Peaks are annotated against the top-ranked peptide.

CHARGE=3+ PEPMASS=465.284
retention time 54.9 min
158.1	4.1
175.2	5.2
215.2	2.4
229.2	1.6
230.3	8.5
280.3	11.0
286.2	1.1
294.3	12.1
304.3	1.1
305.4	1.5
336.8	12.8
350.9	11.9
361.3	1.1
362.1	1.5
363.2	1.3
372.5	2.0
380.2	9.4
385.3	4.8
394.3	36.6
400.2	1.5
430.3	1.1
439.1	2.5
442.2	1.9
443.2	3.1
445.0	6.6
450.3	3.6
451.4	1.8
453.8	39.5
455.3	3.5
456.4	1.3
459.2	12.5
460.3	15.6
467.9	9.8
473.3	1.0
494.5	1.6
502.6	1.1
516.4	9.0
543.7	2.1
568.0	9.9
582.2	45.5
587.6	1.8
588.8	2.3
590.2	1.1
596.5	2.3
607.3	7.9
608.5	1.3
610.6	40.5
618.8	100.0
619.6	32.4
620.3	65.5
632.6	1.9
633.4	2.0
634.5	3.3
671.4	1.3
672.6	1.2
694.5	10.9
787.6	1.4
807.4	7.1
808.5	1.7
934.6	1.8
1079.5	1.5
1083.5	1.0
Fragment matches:
mz,ion
175.2,y_1 +R
460.3,y_4 +PMG
607.3,y_5 +F
694.5,y_6 +S
807.4,y_7 +L
294.3,b_1++ +(tmt)-K(tmt)
350.9,b_2++ +L
394.3,b_3++ +S
934.6,b_4 +F
467.9,b_4++
516.4,b_5++ +P
582.2,b_6++ +M
610.6,b_7++ +G
158.1,y_1-NH3
215.2,y_2-NH3
443.2,y_4-NH3
608.5,y_5 iso1
808.5,y_7 iso1
Call: (tmt)-K(tmt)LSFPMGR (high, 99%)
Modified residues: a TMT 6/10/11-plex tag on the N-terminus and a TMT 6/10/11-plex tag on K1; Formula: C58[13C]8H110N14[15N]2O14S; Calculated mass: 1392.8317 Da; Intensity explained: 38%; Backbone bonds with an ion: 7 of 7; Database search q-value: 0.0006; Observed mass: 1392.830 Da; Order taken from the database: none

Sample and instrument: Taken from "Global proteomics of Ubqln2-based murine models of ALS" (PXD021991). Organisms in this study: Homo sapiens and Mus musculus. Enzymatic digestion was performed using trypsin. Tandem mass spectra were obtained by CID. Fragment m/z values are accurate only to about 0.5.